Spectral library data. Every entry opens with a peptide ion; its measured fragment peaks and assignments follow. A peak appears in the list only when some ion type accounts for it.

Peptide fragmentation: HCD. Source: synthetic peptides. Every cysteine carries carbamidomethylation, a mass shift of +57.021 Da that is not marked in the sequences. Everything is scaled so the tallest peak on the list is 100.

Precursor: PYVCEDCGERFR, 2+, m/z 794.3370
112.087	1	imm. R-NH3
157.107	2	y1-H2O
175.118	12	y1
233.128	12	a2
261.123	22	b2
322.187	6	y2
360.193	10	b3
405.106	3	internal CED
412.694	15	y6++
470.209	3	y7++
478.289	14	y3
520.221	3	b4
614.745	3	y9++
647.331	3	y5-NH3
649.265	6	b5
664.277	7	y10++
737.292	3	y11-NH3++
745.811	10	y11++
764.293	52	b6
785.332	36	precursor-H2O++
785.826	100	precursor-NH3++
806.373	3	y6-H2O
807.361	7	y6-NH3
824.383	63	y6
922.391	3	y7-NH3
939.409	5	y7
1051.430	3	y8-NH3
1110.385	4	b9
1211.459	12	y9-NH3
1228.485	4	y9
1266.473	5	b10
1310.525	9	y10-NH3
1327.555	3	y10
1413.558	7	b11
1473.599	2	y11-NH3
Estimated confidence: 99%

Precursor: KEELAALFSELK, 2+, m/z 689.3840
120.081	4	imm. F
129.102	97	y1-H2O
130.087	8	y1-NH3
147.113	26	y1
240.134	44	b2-H2O
241.115	7	b2-NH3
242.187	5	y2-H2O
258.145	17	b2
259.093	3	internal EE
260.197	46	y2
354.165	3	internal EEL-H2O
369.177	7	b3-H2O
370.159	5	b3-NH3
371.228	5	y3-H2O
372.176	4	internal EEL
387.187	17	b3
389.239	5	y3
472.277	6	a4
476.271	19	y4
482.262	5	b4-H2O
483.245	5	b4-NH3
486.265	3	b9-H2O++
500.271	18	b4
543.314	4	a5
550.785	5	b10-H2O++
553.297	3	b5-H2O
554.284	4	b5-NH3
559.784	2	b10++
571.309	20	b5
614.352	2	a6
623.340	27	y5
642.345	15	b6
680.382	23	precursor-H2O++
680.874	100	precursor-NH3++
736.424	24	y6
755.431	18	b7
807.461	39	y7
878.498	46	y8
902.495	9	b8
971.519	2	b9-H2O
989.522	4	b9
991.584	25	y9
1100.567	6	b10-H2O
1102.611	3	y10-H2O
1118.573	24	b10
1120.625	47	y10
1231.656	14	b11
1249.668	50	y11
Estimated confidence: 99%

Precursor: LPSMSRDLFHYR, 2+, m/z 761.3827
110.071	64	imm. H
112.086	15	imm. R-NH3
120.079	10	imm. F
136.076	37	imm. Y
157.096	10	internal PS-CO
158.092	24	y1-NH3
175.119	100	y1
183.148	15	a2
185.092	23	internal PS
211.143	15	b2
298.174	13	b3
321.153	15	y2-NH3
338.182	25	y2
458.213	19	y3-NH3
475.239	21	y3
622.305	15	y4
647.803	10	y10-NH3++
672.350	11	b6
696.328	49	y11-NH3++
704.844	31	y11++
735.391	63	y5
752.379	48	precursor-H2O++
752.875	61	precursor-NH3++
770.352	12	b7-NH3
787.378	46	b7
850.421	24	y6
1019.537	28	a9
1047.528	37	b9
1076.519	27	y8-NH3
1184.581	17	b10
1207.568	20	y9-NH3
1294.599	42	y10-NH3
1319.658	29	a11
1347.648	10	b11
1348.653	12	b11 isotope
1391.664	10	y11-NH3
Estimated confidence: 99%

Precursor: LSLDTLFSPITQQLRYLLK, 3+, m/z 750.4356
120.081	53	imm. F
129.102	36	y1-H2O
130.086	26	y1-NH3
136.076	12	imm. Y
147.113	43	y1
173.128	98	a2
183.113	18	b2-H2O
183.149	46	internal PI-CO
185.092	10	internal SP
187.144	38	y3++
197.128	11	internal TL-H2O
199.071	14	internal DT-H2O
201.123	86	b2
207.113	14	internal FS-CO
211.144	22	internal PI
215.139	35	internal TL
217.081	32	internal DT
229.118	27	internal LD
233.165	19	internal LF-CO
235.108	16	internal FS
260.197	36	y2
261.160	15	internal LF
296.197	18	b3-H2O
312.155	75	internal LDT-H2O
312.191	10	internal PIT
316.151	28	internal SLD
330.166	50	internal LDT
348.193	10	internal LFS
373.281	10	y3
417.198	19	internal SLDT
429.234	10	b4
512.271	16	b5-H2O
581.850	15	y9++
686.919	69	y11++
692.448	18	y5
730.435	46	y12++
803.970	25	y13++
805.528	22	y6
933.583	34	y7
1061.647	35	y8
1162.694	82	y9
1275.777	23	y10
1372.832	100	y11
1459.865	52	y12
1606.930	26	y13
Estimated confidence: 99%